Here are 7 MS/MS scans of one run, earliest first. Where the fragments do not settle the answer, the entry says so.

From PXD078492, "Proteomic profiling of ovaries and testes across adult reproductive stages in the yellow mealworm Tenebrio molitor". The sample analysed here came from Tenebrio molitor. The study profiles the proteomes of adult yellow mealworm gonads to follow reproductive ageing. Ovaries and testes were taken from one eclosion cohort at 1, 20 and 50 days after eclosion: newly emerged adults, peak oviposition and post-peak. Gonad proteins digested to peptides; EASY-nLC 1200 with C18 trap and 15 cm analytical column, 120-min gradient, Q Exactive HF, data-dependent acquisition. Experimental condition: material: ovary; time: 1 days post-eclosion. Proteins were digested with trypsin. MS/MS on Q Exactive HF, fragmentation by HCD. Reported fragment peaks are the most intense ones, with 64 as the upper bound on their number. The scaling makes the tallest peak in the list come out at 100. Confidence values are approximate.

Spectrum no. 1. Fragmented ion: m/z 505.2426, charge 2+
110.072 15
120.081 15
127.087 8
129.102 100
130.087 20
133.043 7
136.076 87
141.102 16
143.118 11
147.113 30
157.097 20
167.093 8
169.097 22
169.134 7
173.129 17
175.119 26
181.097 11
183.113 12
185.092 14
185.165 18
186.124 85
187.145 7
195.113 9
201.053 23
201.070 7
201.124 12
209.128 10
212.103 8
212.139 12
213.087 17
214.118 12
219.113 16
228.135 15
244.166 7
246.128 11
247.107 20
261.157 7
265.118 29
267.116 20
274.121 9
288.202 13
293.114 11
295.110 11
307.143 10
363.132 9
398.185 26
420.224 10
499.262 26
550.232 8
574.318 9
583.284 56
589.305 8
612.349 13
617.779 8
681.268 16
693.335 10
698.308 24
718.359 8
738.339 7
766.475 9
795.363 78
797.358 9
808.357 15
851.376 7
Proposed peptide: GVAVMDQC(+57.02)K picked at isotope +2 - favoured
Measured neutral mass: 1008.471 Da (M+2 peak)
Ion assignments: a2 (129.10), y1-17 (130.09), immonium C(cam) (133.04), y1 (147.11), b2 (157.10), b3 (228.14), y2 (307.14), y4 (550.23), y5 (681.27), y7 (851.38)

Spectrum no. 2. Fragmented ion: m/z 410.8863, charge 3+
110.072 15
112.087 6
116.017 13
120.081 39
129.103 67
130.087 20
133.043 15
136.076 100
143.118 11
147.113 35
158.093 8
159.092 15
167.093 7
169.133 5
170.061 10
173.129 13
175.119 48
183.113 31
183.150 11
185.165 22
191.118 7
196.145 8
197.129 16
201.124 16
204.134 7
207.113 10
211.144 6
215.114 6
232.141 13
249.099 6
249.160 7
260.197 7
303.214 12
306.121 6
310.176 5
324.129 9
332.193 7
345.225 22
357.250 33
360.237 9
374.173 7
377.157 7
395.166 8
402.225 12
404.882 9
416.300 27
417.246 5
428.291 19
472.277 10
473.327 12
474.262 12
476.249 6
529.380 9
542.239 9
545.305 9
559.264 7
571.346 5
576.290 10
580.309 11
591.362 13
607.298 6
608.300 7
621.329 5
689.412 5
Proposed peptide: EH(+57.02)AFC(+57.02)ILKR - uncertain; or E(+57.02)HAFC(+57.02)ILKR - outside chance; or (+57.02)-EHAFC(+57.02)ILKR - outside chance
The peaks do not settle the modification site.
Measured neutral mass: 1229.637 Da
Ion assignments under the best match: immonium H (110.07), immonium R-17 (112.09), immonium F (120.08), immonium C(cam) (133.04), y1-17 (158.09), y1 (175.12), y2 (303.21), b2-18 (306.12), b2 (324.13), b3-18 (377.16), b3 (395.17), parent-18^3+ (404.88), y3 (416.30), y4 (529.38), b4 (542.24), y5 (689.41)

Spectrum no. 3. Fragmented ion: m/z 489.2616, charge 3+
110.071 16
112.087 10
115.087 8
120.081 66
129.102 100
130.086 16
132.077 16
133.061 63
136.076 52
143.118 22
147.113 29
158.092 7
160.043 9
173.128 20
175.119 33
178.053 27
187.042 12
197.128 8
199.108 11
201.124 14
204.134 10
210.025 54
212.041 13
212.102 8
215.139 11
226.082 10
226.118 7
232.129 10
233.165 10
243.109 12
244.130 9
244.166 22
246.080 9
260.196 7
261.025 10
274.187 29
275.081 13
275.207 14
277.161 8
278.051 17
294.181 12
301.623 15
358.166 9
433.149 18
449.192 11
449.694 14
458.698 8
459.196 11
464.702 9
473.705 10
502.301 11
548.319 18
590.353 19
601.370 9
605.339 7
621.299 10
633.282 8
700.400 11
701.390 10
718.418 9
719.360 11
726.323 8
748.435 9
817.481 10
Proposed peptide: NQELYVQSLDKK picked at isotope +1 - secure
Modifications: none
Intensity explained: 27%
Backbone bonds with an ion: 6 of 11
Measured neutral mass: 1464.763 Da (M+1 peak)
Ion assignments: y1-18 (129.10), y1-17 (130.09), immonium Y (136.08), y1 (147.11), b2-17 (226.08), b2 (243.11), y2 (275.21), y5 (590.35), y6-18 (700.40), y6-17 (701.39), y6 (718.42), y7 (817.48)

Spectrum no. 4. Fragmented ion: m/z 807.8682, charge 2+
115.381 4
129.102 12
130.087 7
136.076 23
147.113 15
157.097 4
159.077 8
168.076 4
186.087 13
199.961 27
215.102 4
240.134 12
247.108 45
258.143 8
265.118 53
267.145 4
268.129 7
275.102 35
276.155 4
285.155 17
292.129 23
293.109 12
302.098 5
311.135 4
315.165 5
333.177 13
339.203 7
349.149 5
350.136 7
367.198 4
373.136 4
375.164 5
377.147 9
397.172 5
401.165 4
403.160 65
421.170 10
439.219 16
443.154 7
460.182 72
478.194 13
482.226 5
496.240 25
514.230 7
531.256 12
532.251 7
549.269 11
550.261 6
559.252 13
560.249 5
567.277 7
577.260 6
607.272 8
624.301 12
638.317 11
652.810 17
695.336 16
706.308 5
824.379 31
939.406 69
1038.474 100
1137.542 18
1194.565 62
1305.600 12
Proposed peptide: EYQGVVDEAQYE(+57.02)K - favoured
Measured neutral mass: 1613.722 Da
Ion assignments: y1-18 (129.10), y1-17 (130.09), immonium Y (136.08), y1 (147.11), internal GV (157.10), internal QG (186.09), internal VD (215.10), a2 (265.12), b2-18 (275.10), internal QGV (285.16), internal YQ (292.13), y2-18 (315.17), y2 (333.18), internal YQG (349.15), internal YE(+57.02) (350.14), b3-18 (403.16), b3 (421.17), b4-18 (460.18), b4 (478.19), y3 (496.24), a5 (549.27), b5-18 (559.25), b5 (577.26), y4-17 (607.27), y4 (624.30), y11-18^2+ (652.81), y5 (695.34), y6 (824.38), y7 (939.41), y8 (1038.47), y9 (1137.54), y10 (1194.57), y11-17 (1305.60)

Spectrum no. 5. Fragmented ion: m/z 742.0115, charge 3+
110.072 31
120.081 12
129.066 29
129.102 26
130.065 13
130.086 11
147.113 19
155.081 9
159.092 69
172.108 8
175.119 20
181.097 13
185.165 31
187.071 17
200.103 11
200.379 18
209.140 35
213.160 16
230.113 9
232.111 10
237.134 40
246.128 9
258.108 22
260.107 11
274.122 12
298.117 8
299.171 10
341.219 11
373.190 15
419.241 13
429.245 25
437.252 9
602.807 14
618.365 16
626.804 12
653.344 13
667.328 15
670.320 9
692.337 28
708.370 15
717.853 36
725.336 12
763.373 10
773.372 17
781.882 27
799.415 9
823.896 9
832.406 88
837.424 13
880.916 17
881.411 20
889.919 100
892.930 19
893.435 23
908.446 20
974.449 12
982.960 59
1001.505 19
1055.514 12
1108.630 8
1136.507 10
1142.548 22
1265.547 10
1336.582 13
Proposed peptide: AGEWDTQTENERIPYQER picked at isotope +2 - secure
Modifications: none
Intensity explained: 47%
Backbone bonds with an ion: 10 of 17
Measured neutral mass: 2223.013 Da (M+2 peak)
Ion assignments: b2 (129.07), immonium W (159.09), y1 (175.12), internal GE (187.07), a3 (230.11), b3 (258.11), y9^2+ (602.81), y10^2+ (667.33), y5 (692.34), y11^2+ (717.85), y12-17^2+ (773.37), y12^2+ (781.88), y13-17^2+ (823.90), y13^2+ (832.41), y14-18^2+ (880.92), y14-17^2+ (881.41), y14^2+ (889.92), y15-17^2+ (974.45), y15^2+ (982.96)

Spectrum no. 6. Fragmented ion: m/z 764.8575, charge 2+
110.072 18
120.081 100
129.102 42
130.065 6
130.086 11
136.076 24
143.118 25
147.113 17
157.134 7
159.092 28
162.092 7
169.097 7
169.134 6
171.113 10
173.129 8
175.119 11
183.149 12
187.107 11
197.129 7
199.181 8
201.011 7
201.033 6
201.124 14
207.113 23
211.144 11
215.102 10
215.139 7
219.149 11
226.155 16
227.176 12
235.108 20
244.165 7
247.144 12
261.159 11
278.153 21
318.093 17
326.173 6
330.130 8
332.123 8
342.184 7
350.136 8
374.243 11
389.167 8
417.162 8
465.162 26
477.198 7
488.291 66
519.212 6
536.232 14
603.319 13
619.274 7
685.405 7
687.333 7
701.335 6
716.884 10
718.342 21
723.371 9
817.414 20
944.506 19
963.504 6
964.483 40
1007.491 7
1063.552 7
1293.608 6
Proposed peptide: FSDDVFVDDPIMK picked at isotope +1 - secure
Modifications: none
Intensity explained: 61%
Backbone bonds with an ion: 10 of 12
Measured neutral mass: 1527.700 Da (M+1 peak)
Ion assignments: immonium F (120.08), y1-18 (129.10), y1-17 (130.09), y1 (147.11), internal PI-28 (183.15), internal DV-28 (187.11), a2 (207.11), internal PI (211.14), internal DV (215.10), internal VF-28 (219.15), b2 (235.11), internal VF (247.14), y2 (278.15), internal SDD (318.09), internal DPI (326.17), internal DDV (330.13), b3-18 (332.12), internal PIM (342.18), b3 (350.14), internal SDDV (417.16), b4 (465.16), internal DDVF (477.20), y4 (488.29), y5 (603.32), y6 (718.34), y7 (817.41), y8 (964.48), y9 (1063.55), y11 (1293.61)

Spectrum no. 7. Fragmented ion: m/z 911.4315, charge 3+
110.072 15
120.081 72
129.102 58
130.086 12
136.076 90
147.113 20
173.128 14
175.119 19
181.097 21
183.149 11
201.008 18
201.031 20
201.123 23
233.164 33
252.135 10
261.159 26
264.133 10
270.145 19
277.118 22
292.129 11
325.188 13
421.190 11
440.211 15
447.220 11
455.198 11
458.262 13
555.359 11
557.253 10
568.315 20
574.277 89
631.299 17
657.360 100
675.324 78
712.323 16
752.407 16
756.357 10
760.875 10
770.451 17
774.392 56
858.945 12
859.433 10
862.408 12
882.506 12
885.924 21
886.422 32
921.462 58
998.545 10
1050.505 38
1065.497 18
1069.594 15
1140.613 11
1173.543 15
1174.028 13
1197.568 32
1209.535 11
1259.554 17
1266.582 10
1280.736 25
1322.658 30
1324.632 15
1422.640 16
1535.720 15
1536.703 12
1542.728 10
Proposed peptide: not identified
Measured neutral mass: 2731.273 Da